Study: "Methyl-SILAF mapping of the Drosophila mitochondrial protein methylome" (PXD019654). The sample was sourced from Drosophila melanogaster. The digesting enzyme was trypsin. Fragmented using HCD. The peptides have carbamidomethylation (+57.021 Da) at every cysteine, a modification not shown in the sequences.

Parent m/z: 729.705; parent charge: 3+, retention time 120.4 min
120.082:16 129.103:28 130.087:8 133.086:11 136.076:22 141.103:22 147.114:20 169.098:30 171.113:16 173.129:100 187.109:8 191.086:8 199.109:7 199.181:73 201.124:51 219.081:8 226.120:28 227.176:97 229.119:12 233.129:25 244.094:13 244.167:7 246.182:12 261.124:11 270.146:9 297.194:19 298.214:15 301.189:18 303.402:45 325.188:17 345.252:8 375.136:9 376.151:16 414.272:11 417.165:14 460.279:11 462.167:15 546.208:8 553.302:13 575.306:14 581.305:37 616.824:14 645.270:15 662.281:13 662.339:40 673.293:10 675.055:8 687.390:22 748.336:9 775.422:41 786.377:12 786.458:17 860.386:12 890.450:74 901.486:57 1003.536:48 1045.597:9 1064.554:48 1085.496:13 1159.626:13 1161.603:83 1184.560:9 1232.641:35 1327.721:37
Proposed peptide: TVSMENPTPAGVIDISDDVVK 99%
Modified residues: none | Monoisotopic mass: 2186.0777 Da | Matched intensity: 42% | Cleavages seen: 14 of 20 | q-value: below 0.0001 | From protein: D.melanogaster coding region cloned by GAL4 enhancer trap line (Chchd3, Q24269) | Position in protein: 13-33 | Precursor neutral mass: 2186.093 Da | Order not fixed by the main ion series: T1-V2, S3-N6, P7-T8, P9-A10
Interpreted peaks:
y1-H2O+	129.103
y1-NH3+	130.087
y1+	147.114
y3++	173.129
b2+	201.124
PAG internal	226.120
y2+	246.182
b3-H2O+	270.146
PAGV internal	325.188
y3+	345.252
MEN internal	375.136
SDDV internal	417.165
y4+	460.279
SMEN internal	462.167
PAGVID internal	553.302
y5+	575.306
b6+	662.281
y6+	662.339
y7+	775.422
b8+	860.386
y8+	890.450
y9+	1003.536
b11+	1085.496
y11+	1159.626
b12+	1184.560
y13+	1327.721